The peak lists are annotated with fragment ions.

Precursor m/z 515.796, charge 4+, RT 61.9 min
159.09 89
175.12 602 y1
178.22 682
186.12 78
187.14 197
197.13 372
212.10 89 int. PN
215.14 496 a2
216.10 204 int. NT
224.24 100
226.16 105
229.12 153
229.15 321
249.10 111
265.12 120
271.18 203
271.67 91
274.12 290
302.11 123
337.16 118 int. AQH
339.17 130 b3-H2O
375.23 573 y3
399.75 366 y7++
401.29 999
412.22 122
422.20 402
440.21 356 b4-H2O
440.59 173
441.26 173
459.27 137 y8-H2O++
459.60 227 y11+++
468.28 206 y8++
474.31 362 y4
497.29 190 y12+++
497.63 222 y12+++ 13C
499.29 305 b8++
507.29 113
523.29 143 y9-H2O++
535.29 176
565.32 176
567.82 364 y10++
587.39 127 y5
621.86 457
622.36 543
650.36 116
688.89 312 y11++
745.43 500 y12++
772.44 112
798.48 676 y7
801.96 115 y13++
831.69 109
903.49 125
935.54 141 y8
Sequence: EINTILK(gg)AQHPNIVTVR - very strong, 99%
Modifications: a diglycine remnant of ubiquitin on K7; Molecular formula: C90H154N28O27; Bonds covered: 11 of 16; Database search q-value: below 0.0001; Residues whose order the peaks leave open: E1-T4, P11-N12, T15-V16

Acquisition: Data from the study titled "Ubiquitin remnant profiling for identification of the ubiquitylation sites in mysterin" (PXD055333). Sample species: Homo sapiens. The sample: strain: HEK293T; material: cells; genotype: mysterin wild type overexpression; extract: K-ε-GG ubiquitin remnant peptide enrichment. Digested with trypsin. The mass spectrometer used was Orbitrap Fusion Lumos, with HCD as the fragmentation method.